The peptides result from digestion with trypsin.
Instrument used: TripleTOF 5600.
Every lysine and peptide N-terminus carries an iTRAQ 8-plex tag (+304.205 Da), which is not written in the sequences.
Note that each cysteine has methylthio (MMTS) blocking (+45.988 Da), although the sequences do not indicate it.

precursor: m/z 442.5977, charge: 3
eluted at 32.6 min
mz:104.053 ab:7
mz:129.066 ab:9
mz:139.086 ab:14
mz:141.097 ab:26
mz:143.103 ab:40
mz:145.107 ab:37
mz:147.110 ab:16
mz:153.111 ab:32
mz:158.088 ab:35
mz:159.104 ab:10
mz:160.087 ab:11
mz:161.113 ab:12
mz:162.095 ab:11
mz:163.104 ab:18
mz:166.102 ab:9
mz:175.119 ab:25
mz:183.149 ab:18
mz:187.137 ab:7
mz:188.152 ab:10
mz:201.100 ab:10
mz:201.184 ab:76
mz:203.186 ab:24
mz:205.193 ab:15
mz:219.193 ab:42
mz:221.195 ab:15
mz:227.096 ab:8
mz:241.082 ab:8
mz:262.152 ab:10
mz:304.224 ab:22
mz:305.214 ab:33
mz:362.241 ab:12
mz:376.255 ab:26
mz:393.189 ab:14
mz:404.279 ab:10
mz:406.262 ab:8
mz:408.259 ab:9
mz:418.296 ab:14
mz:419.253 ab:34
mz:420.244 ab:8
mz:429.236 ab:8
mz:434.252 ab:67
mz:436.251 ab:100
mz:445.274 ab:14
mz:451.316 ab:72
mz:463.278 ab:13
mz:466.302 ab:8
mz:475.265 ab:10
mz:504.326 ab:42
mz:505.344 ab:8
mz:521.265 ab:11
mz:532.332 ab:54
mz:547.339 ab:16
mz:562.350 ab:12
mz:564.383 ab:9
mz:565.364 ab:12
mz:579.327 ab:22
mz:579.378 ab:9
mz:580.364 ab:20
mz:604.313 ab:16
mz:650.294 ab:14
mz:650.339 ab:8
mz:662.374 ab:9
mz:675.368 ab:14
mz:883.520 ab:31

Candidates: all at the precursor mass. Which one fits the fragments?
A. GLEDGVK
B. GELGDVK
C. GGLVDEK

GGLVDEK, labeled C. Matched b and y ions: 2 for A, 2 for B and 5 for C.

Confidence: 90%
Fragment ions:
m/z 362.241: b1+
m/z 419.253: b2+
m/z 445.274: y5-H2O++
m/z 451.316: y1+
m/z 532.332: b3+
m/z 562.350: y2-H2O+
m/z 580.364: y2+